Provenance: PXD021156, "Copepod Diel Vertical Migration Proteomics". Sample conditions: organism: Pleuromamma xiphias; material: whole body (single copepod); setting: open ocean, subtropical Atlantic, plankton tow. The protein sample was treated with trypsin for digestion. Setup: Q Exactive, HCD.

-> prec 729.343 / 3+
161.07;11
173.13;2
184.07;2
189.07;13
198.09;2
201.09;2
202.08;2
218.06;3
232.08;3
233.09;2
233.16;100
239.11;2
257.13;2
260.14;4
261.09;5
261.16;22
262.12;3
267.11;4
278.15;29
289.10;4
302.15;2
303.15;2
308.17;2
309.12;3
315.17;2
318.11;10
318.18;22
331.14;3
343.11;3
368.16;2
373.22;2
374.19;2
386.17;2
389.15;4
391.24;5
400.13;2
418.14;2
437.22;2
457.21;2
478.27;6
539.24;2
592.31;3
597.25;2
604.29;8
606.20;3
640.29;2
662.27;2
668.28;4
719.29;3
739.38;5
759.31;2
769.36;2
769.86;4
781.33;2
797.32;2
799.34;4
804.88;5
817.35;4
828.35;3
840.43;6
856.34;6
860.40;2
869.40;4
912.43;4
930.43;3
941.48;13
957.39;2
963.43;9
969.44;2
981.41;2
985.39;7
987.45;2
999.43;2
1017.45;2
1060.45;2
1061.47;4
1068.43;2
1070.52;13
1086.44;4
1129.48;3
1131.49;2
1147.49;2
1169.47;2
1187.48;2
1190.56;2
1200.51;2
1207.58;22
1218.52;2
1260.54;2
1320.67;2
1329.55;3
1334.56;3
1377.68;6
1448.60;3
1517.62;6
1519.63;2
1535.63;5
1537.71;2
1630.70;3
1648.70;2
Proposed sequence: FLGMEAC[Carbamidomethyl]GIHETTFNSIMK (confident, 99%)
Formula: C95H148N24O29S3 | Share of listed intensity explained: 71% | Measured neutral mass: 2185.007 Da | Order taken from the database: F1-L2, M18-K19
What each peak is: 161.07: int(GM-28), 184.07: int(NS-18), 189.07: int(GM), 201.09: int(EA), 202.08: int(NS), 218.06: int(C[Carbamidomethyl]G), 232.08: int(AC[Carbamidomethyl]), 233.09: int(ME-28), 233.16: a2, 239.11: int(HE-28), 260.14: y2-18, 261.09: int(ME), 261.16: b2, 262.12: int(FN), 267.11: int(HE), 278.15: y2, 289.10: int(AC[Carbamidomethyl]G), 302.15: int(LGM), 308.17: int(GIH), 315.17: int(NSI), 318.11: int(GME), 318.18: b3, 331.14: int(C[Carbamidomethyl]GI), 368.16: int(HET), 389.15: int(GMEA), 391.24: y3, 418.14: int(EAC[Carbamidomethyl]G), 437.22: int(GIHE), 478.27: y4, 592.31: y5, 604.29: y10^2, 739.38: y6, 769.36: y13^2, 804.88: y14^2, 840.43: y7, 860.40: y15-18^2, 869.40: y15^2, 941.48: y8, 963.43: y17^2, 1070.52: y9, 1190.56: y10-17, 1207.58: y10, 1320.67: y11, 1377.68: y12, 1537.71: y13